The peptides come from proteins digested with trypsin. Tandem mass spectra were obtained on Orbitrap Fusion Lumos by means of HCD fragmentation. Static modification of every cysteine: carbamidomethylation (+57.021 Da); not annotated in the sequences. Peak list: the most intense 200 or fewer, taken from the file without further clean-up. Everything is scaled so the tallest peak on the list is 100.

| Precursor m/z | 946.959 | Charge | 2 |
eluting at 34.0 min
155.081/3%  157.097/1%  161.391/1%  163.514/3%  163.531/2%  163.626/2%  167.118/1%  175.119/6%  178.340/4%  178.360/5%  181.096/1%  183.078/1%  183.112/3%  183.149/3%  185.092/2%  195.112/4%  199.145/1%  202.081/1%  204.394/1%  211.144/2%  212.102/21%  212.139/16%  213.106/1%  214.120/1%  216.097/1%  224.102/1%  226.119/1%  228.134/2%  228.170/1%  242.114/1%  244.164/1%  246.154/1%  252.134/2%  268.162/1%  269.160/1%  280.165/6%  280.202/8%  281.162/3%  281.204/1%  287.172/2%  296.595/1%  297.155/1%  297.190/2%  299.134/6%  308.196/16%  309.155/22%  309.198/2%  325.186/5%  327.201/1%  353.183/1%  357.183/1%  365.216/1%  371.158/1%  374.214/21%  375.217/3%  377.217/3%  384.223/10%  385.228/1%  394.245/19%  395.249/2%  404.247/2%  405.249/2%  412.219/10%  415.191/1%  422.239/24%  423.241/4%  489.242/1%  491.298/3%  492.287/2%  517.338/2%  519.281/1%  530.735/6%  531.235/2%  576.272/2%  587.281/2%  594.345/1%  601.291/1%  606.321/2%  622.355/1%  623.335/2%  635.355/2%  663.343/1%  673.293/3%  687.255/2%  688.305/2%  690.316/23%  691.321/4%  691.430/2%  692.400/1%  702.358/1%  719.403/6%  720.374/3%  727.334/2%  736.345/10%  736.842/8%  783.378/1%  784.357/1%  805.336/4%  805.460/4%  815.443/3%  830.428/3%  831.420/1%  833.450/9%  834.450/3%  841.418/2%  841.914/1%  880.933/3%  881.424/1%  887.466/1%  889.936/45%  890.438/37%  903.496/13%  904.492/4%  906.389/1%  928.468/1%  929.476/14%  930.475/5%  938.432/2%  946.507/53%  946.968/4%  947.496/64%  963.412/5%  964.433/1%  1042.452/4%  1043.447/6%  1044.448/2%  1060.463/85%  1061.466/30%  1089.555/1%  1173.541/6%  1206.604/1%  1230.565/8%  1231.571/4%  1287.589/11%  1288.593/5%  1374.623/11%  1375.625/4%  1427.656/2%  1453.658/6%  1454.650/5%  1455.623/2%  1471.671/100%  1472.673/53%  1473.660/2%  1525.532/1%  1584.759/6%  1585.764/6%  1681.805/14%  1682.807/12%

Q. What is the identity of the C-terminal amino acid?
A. R (arginine).

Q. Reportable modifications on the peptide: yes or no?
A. No, none.

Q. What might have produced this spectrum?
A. GGPPLPSGGLPGTDNSDQAR 99%

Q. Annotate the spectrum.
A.
- 175.12: y1
- 246.15: y2
- 374.21: y3
- 489.24: y4
- 576.27: y5
- 690.32: y6
- 805.34: y7
- 906.39: y8
- 963.41: y9
- 1060.46: y10
- 530.74: y10++
- 1173.54: y11
- 587.28: y11++
- 1230.57: y12
- 1287.59: y13
- 1374.62: y14
- 1471.67: y15
- 736.35: y15++
- 1584.76: y16
- 1681.81: y17
- 889.94: y18++
- 212.10: b3
- 309.16: b4
- 422.24: b5
- 606.32: b7
- 663.34: b8
- 833.45: b10
- 357.18: y3-NH3
- 673.29: y6-NH3
- 1042.45: y10-H2O
- 1453.66: y15-H2O
- 727.33: y15-H2O++
- 880.93: y18-H2O++
- 881.42: y18-NH3++
- 702.36: b9-H2O
- 815.44: b10-H2O
- 281.16: a4
- 394.25: a5
- 805.46: a10
- 155.08: int. GP
- 157.10: int. PS-CO
- 167.12: int. PP-CO
- 183.15: int. PL-CO
- 185.09: int. PS
- 195.11: int. PP
- 202.08: int. NS
- 211.14: int. PL
- 224.10: int. PSG-H2O
- 228.13: int. GGL
- 242.11: int. PSG
- 252.13: int. GPP
- 299.13: int. PSGG
- 308.20: int. PPL
- 325.19: int. GGLP
- 365.22: int. GPPL
- 371.16: int. PGTD
- 405.25: int. PPLP
- 412.22: int. PSGGL
- 213.11: b3 iso1
- 309.20: int. PPL iso1
- 375.22: y3 iso1
- 395.25: a5 iso1
- 423.24: b5 iso1
- 531.24: y10++ iso1
- 691.32: y6 iso1
- 736.84: y15++ iso1
- 834.45: b10 iso1
- 890.44: y18++ iso1
- 1061.47: y10 iso1
- 1231.57: y12 iso1
- 1288.59: y13 iso1
- 1375.63: y14 iso1
- 1454.65: y15-H2O iso1
- 1472.67: y15 iso1
- 1585.76: y16 iso1
- 1682.81: y17 iso1

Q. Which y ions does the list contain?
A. y1, y2, y3, y4, y5, y6, y7, y8, y9, y10, y11, y12, y13, y14, y15, y16, y17 and y18.